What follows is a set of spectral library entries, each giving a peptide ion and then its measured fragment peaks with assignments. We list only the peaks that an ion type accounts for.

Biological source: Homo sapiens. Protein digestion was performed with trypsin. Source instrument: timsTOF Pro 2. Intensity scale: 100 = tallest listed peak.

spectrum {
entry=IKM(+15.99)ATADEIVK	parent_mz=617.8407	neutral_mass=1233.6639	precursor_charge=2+
ProductMz | Abundance | annotation
544.273 | 6 | b5-NH3
561.300 | 31 | b5
632.334 | 6 | b6
674.362 | 11 | y6
747.364 | 16 | b7
775.408 | 10 | y7
846.447 | 13 | y8
929.487 | 41 | y9-CH4SO
989.472 | 10 | b9
993.474 | 16 | y9
1234.647 | 100 | p
}
Confidence: confident, 99%